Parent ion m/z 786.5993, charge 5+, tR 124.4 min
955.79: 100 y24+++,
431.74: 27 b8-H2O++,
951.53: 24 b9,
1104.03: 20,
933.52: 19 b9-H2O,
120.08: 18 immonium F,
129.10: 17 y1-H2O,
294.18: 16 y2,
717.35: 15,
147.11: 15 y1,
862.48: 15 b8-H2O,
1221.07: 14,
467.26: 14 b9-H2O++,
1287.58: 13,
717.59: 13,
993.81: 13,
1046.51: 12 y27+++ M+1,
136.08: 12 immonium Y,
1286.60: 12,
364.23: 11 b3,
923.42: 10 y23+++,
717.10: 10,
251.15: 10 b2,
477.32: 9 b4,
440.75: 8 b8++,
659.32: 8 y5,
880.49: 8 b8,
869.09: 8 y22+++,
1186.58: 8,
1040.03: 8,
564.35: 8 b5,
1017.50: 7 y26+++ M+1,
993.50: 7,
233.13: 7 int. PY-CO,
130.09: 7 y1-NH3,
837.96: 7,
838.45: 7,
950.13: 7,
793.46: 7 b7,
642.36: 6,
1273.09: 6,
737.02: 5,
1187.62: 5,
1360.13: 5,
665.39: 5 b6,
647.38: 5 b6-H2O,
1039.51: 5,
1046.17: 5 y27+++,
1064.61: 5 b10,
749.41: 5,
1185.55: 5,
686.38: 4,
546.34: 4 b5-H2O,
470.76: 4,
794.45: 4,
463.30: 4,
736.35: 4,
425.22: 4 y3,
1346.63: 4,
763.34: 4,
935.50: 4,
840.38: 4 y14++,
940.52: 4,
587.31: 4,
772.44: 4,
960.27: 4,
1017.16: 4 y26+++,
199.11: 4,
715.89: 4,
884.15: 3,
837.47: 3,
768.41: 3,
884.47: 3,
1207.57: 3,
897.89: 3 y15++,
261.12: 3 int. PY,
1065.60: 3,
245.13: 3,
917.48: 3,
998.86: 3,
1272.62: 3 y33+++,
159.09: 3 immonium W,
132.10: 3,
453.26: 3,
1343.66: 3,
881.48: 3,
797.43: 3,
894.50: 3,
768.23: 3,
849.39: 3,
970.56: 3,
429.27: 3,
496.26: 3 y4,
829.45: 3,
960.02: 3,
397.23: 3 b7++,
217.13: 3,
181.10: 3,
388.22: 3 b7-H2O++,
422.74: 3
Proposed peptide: IHLISTQSAIPYALRVELEDW(+31.99)NGRTSTADYAMFK
Certainty: moderate, 75%

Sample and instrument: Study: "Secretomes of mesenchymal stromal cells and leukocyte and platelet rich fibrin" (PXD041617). The biological source of the sample is Homo sapiens. The sample: material: L-PRF conditioned medium; extract: conditioned medium, 3 kDa ultrafiltration. Proteins were digested with trypsin. The peptide ions were fragmented by HCD; the mass spectrometer was LTQ Orbitrap Elite.